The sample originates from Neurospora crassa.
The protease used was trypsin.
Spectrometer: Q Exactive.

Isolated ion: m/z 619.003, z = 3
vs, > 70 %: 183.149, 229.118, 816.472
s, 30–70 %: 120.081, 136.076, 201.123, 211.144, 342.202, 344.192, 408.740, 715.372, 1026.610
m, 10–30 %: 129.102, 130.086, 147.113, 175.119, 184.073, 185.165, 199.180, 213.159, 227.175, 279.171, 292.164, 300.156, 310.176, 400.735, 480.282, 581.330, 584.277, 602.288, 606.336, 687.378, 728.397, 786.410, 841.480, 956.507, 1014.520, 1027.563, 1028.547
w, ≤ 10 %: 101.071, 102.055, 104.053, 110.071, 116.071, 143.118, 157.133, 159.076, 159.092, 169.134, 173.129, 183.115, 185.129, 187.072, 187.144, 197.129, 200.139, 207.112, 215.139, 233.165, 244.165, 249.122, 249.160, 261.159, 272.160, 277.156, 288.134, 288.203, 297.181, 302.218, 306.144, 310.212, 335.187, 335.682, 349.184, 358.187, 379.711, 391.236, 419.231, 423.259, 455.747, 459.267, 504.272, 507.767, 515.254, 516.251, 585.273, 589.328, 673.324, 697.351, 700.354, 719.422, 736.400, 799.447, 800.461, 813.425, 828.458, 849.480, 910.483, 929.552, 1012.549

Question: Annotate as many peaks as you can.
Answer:
m/z 147.11: y1 +K
m/z 310.18: y2 +Y
m/z 423.26: y3 +L
m/z 480.28: y4 +G
m/z 581.33: y5 +T
m/z 728.40: y6 +F
m/z 841.48: y7 +L
m/z 956.51: y8 +D
m/z 515.25: b4
m/z 602.29: b5 +S
m/z 715.37: b6 +I
m/z 358.19: b6++
m/z 828.46: b7 +I
m/z 1014.52: b9 +AD
m/z 507.77: b9++
m/z 129.10: y1-H2O
m/z 130.09: y1-NH3
m/z 292.16: y2-H2O
m/z 584.28: b5-H2O
m/z 349.18: b6-H2O++
m/z 687.38: a6
m/z 800.46: a7
m/z 272.16: internal TGL
m/z 288.13: internal FTG-H2O
m/z 300.16: internal IAD
m/z 306.14: internal FTG
m/z 419.23: internal LFTG
m/z 120.08: imm F
m/z 136.08: imm Y

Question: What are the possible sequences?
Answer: KRDDSIIADLFTGLYK (firm)

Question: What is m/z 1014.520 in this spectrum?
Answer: m/z 1014.520, ion b9, the first 9 residues (KRDDSIIAD), charge 1+.

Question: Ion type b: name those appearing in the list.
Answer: b4, b5, b6, b7 and b9.